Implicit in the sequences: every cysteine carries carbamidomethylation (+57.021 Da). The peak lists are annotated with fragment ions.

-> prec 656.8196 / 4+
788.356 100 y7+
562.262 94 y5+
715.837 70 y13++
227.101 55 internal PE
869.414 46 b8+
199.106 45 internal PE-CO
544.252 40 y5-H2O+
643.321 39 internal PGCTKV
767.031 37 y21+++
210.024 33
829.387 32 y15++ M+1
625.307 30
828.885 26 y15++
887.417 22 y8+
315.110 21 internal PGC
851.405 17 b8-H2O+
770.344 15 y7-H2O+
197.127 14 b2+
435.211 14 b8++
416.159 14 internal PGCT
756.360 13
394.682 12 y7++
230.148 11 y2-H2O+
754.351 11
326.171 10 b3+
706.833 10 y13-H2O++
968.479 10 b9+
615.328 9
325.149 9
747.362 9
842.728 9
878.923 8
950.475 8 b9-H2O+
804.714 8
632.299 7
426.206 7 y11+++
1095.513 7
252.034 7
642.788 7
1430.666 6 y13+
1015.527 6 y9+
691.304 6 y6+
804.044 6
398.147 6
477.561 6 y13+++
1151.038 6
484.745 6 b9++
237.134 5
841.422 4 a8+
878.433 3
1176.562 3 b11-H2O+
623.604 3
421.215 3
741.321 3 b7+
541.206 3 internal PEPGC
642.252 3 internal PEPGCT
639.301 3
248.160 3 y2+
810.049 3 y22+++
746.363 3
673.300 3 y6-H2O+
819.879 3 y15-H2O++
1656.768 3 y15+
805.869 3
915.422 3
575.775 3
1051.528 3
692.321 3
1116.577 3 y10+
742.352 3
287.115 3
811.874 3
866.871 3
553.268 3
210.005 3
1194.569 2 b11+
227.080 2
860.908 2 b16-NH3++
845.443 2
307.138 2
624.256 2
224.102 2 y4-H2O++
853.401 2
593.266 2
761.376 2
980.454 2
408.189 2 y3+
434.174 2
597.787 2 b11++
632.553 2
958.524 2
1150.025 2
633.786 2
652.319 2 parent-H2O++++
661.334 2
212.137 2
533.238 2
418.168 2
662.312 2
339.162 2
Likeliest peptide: VPEPGCTKVPEPGCTKVPEPGCTK (99%)
Modifications: only the fixed ones | Theoretical neutral mass: 2623.2444 Da | Error: +1.9 ppm | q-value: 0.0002 | Source protein: Small proline-rich protein 3 (SPRR3, Q9UBC9) | Position in protein: 61-84 | Precursor neutral mass: 2623.249 Da | Order not shown by the fragments: V1-P2, P4-T7, P10-E11, P12-G13, P20-G21, T23-K24

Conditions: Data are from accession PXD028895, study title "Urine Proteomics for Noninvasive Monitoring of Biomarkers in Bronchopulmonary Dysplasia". Source organism: Homo sapiens. Sample conditions: material: urine; time: within 72 hours of birth; extract: MStern Blotting tryptic digest. Digestion protease: trypsin. Acquisition details: instrument Q Exactive, fragmentation HCD.